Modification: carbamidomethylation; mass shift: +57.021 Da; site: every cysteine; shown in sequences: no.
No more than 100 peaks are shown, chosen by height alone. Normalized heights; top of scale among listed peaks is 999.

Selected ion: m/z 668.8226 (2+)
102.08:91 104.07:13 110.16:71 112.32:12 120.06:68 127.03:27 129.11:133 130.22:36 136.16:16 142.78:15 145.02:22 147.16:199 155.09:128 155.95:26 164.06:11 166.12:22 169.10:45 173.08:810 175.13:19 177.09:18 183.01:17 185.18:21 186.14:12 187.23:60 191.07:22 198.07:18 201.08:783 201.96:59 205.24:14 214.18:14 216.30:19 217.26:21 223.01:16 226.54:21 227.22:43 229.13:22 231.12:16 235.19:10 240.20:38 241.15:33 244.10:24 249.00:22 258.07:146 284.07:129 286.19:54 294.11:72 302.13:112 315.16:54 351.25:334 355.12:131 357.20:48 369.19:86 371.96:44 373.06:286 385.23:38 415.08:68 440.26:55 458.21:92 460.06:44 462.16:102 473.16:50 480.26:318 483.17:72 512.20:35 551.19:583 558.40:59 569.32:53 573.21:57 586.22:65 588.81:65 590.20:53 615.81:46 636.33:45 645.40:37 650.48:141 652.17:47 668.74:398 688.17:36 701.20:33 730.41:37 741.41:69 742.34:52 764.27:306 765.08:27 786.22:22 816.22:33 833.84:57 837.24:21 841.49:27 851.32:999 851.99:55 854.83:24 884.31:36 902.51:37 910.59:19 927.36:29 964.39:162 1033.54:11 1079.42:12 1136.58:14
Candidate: AEGDISNVAEGFK
Match confidence: 0.99
Other candidates: none found
PTMs: none | Elemental formula: C57H89N15O22 | Calculated mass: 1335.6307 Da | Mass error: -0.0 ppm | Intensity explained: 63% | Precursor neutral mass: 1335.631 Da
Fragment annotation:
120.06	imm(F)
129.11	y1-H2O
147.16	y1
173.08	a2
201.08	b2
258.07	b3
294.11	y2
351.25	y3
355.12	b4-H2O
373.06	b4
458.21	a5
462.16	y4-H2O
480.26	y4
551.19	y5
573.21	b6
650.48	y6
764.27	y7
765.08	y7 13C
786.22	b8
851.32	y8
964.39	y9

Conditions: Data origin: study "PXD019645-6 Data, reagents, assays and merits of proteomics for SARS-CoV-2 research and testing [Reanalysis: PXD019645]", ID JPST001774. The enzyme used for digestion was trypsin. The instrument was Orbitrap Fusion Lumos. Fragment tolerance: 0.5 m/z.